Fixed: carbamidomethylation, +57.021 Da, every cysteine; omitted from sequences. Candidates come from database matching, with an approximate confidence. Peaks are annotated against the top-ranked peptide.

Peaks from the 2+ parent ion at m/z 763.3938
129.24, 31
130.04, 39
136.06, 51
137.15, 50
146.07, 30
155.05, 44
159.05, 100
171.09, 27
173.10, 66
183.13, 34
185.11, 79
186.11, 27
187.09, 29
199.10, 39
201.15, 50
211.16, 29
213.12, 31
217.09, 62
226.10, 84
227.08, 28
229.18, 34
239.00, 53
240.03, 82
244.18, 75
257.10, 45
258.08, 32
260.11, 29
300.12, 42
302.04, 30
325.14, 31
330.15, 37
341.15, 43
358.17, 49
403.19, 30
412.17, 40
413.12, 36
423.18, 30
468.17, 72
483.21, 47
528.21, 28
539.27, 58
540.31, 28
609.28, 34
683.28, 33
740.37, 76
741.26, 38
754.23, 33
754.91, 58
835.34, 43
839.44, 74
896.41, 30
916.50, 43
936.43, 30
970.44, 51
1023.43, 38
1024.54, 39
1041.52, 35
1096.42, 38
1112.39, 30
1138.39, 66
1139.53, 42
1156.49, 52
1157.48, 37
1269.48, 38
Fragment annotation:
155.05  y1
226.10  y2
412.17  y4
483.21  y5
683.28  y7
740.37  y8
839.44  y9
970.44  y10
1041.52  y11
1156.49  y12
1269.48  y13
257.10  b2
240.03  b2-NH3
468.17  b4-NH3
229.18  a2
528.21  a5
754.23  prec-H2O++
741.26  y8 13C
1157.48  y12 13C
Assignment: QQIDAMVGSLAGEAK(+8) (firm)
Matched intensity: 33%
Cleavages seen: 11 of 14
Measured neutral mass: 1524.773 Da
Residues the ladder does not order: S9-L10, G12-E13

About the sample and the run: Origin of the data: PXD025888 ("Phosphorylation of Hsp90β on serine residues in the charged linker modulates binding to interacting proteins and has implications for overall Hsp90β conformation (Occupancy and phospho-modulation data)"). The sample material stems from Homo sapiens. Recorded on Orbitrap Fusion. The fragment scans are low resolution (about ±0.5 m/z).